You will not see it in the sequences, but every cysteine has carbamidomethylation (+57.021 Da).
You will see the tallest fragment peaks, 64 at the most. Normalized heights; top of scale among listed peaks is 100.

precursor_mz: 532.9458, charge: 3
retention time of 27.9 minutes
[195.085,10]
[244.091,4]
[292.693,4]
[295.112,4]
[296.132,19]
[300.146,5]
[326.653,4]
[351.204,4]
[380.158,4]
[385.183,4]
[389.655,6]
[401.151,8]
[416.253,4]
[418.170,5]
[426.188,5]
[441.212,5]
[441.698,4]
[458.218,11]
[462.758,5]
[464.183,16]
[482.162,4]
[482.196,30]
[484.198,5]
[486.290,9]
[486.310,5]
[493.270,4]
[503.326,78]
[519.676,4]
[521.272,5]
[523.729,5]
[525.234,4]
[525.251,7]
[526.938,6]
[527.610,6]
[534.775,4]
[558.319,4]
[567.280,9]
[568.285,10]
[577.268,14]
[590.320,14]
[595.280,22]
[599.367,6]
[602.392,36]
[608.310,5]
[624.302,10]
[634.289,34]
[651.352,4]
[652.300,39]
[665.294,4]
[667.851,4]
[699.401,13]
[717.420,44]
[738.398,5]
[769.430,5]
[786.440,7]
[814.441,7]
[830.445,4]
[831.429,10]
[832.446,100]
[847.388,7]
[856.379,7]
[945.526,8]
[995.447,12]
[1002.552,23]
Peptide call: GHTGEIGLDDVSLKR
Posterior probability: 0.98
Alternative assignments: -
Molecular formula: C67H113N21O24
Theoretical neutral mass: 1595.8267 Da
Error: -7.0 ppm
Intensity explained: 71%
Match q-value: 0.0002
From protein: Nephronectin (Npnt, Q91V88)
Residues: 544-558
Precursor neutral mass: 1595.816 Da
Residues whose order the peaks leave open: G1-H2, G4-E5, S12-R15
Ions assigned:
195.085: b2
292.693: y5-18^2
296.132: b3
326.653: b7^2
464.183: b5-18
482.196: b5
493.270: y9-17^2
503.326: y4
526.938: prec-18^3
558.319: y10^2
567.280: a6
577.268: b6-18
595.280: b6
602.392: y5
624.302: a7
634.289: b7-18
651.352: y12^2
652.300: b7
699.401: y6-18
717.420: y6
814.441: y7-18
832.446: y7
945.526: y8
995.447: b10
1002.552: y9

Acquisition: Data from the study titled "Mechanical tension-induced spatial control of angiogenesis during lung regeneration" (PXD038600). The specimen is from Mus musculus. Conditions of this sample: strain: C57BL/6; material: lung; extract: extracellular matrix. Enzyme: trypsin. The mass spectrometer used for acquisition was Q Exactive HF.